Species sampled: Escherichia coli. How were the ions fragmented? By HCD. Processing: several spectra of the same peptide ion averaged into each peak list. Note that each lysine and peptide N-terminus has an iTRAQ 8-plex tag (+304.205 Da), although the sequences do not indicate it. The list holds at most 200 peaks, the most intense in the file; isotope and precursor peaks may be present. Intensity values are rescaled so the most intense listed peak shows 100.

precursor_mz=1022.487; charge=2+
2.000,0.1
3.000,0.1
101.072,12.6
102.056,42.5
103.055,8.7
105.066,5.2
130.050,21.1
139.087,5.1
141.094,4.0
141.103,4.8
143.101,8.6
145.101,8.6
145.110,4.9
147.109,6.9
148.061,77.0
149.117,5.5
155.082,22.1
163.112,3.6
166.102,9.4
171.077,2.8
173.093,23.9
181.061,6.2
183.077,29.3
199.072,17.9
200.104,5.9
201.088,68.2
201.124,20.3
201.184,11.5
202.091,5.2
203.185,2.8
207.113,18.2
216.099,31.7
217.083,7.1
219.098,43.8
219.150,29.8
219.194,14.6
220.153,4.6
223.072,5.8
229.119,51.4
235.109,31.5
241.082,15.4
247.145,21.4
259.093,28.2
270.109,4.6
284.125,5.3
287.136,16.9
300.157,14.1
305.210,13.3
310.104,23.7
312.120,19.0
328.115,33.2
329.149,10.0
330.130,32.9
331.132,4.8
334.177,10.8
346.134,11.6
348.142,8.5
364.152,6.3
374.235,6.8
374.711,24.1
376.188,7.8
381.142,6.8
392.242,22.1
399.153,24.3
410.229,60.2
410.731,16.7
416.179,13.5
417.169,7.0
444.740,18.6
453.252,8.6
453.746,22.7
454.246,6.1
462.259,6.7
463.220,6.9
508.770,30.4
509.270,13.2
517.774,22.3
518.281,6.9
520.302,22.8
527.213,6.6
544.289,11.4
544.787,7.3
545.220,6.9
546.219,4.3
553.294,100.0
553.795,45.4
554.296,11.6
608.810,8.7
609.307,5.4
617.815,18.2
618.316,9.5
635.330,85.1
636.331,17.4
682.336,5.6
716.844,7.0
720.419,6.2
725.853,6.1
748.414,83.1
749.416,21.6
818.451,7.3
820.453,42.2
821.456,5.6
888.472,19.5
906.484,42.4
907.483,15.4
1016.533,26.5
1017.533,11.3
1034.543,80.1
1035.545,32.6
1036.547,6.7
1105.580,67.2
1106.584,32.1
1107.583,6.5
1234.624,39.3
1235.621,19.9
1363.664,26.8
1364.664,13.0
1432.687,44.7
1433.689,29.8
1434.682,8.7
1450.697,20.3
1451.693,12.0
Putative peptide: SQDLASQAEESFVEAE 0.99
PTMs: only the fixed ones | Chemical formula: C79[13C]7H134N21[15N]O35 | Theoretical neutral mass: 2042.9587 Da | Explained intensity: 64% | Cleavages seen: 13 of 15
Peak assignments: b3 at 635.330 | b4 at 748.414 | b7 at 1034.543 | y1 at 148.061 | y2-H2O at 201.088 | b8 at 1105.580 | int. DL at 229.119 | b11-H2O at 1432.687 | y2 at 219.098 | imm. E at 102.056 | b6 at 906.484 | b9 at 1234.624 | y3-H2O at 330.130 | b7 isotope at 1035.545 | b8 isotope at 1106.584 | int. SQ at 216.099 | int. SF at 235.109 | b11-H2O isotope at 1433.689 | int. FV-CO at 219.150 | int. EE at 259.093 | b10 at 1363.664 | b7-H2O at 1016.533 | b2 at 520.302 | b1 at 392.242 | b4 isotope at 749.416 | int. FV at 247.145 | y1-H2O at 130.050 | int. DL-CO at 201.124 | b11 at 1450.697 | b9 isotope at 1235.621 | b6-H2O at 888.472 | int. SF-CO at 207.113 | int. ES-H2O at 199.072 | b3 isotope at 636.331 | int. ASQ at 287.136 | int. EE-H2O at 241.082 | b6 isotope at 907.483 | int. DLA at 300.157 | int. SQAE at 416.179 | cleaved tag at 305.210 | b10 isotope at 1364.664 | imm. Q at 101.072 | b11 isotope at 1451.693 | int. ESF-H2O at 346.134 | b7-H2O isotope at 1017.533 | int. SFV at 334.177 | int. QAE at 329.149 | b11-H2O 2nd isotope at 1434.682 | y3 at 348.142 | int. FVE at 376.188 | int. ES at 217.083 | int. AEES at 417.169 | int. ESFV at 463.220 | b7 2nd isotope at 1036.547 | b8 2nd isotope at 1107.583 | int. ESF at 364.152 | a4 at 720.419 | int. QA at 200.104 | y2-H2O isotope at 202.091 | y3-H2O isotope at 331.132 | int. FV-CO isotope at 220.153